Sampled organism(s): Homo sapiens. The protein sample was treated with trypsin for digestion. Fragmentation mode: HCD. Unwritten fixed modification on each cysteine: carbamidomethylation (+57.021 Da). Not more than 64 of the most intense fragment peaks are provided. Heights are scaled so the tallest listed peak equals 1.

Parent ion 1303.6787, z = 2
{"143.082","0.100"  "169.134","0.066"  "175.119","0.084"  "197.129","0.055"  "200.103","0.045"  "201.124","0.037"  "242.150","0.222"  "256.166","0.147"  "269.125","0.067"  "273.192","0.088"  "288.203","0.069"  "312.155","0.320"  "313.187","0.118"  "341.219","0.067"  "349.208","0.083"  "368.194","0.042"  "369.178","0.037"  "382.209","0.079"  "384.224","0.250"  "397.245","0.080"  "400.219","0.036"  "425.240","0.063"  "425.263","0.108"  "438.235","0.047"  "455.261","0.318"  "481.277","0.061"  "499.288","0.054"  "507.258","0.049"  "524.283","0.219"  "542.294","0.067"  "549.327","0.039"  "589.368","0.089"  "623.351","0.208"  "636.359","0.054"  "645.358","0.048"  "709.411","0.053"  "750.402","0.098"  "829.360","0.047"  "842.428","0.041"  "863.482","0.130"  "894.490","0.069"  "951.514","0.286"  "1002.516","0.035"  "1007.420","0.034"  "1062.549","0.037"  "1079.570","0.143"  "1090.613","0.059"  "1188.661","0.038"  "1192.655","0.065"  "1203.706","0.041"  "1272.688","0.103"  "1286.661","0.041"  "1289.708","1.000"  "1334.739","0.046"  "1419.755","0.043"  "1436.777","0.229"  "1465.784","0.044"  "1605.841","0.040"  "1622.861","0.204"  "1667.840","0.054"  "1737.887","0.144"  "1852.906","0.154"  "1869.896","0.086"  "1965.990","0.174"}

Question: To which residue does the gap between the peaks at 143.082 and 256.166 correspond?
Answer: Observed difference: 113.084. Matching residue: leucine or isoleucine (L/I). Residue mass: 113.084.

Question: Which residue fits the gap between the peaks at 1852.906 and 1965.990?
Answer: A residue mass of 113.084, that of leucine or isoleucine (L/I), matches the observed gap of 113.084.

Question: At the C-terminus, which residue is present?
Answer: The residue is arginine (R).

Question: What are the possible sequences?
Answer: (carb)-VLQASVLDDWFPLQGGQGQVHLR - very strong, 99%

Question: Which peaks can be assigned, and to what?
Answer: 175.12 -> y1; 288.20 -> y2; 425.26 -> y3; 709.41 -> y6; 894.49 -> y8; 951.51 -> y9; 1079.57 -> y10; 1192.66 -> y11; 1289.71 -> y12; 645.36 -> y12^2+; 1436.78 -> y13; 1622.86 -> y14; 1737.89 -> y15; 1852.91 -> y16; 1965.99 -> y17; 143.08 -> b1; 256.17 -> b2; 384.22 -> b3; 455.26 -> b4; 542.29 -> b5; 1062.55 -> y10-17; 1272.69 -> y12-17; 1419.76 -> y13-17; 1605.84 -> y14-17; 438.24 -> b4-17; 524.28 -> b5-18; 623.35 -> b6-18; 200.10 -> internal QA; 242.15 -> internal LQ; 313.19 -> internal LQA; 400.22 -> internal LQAS

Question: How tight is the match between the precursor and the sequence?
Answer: Calculated m/z 1303.6773 implies an error of +1.0 ppm.

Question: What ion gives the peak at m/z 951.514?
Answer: The signal at m/z 951.514 is annotated y9: the last 9 residues (GGQGQVHLR), charge 1+.

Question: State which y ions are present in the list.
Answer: y1, y2, y3, y6, y8, y9, y10, y11, y12, y13, y14, y15, y16 and y17.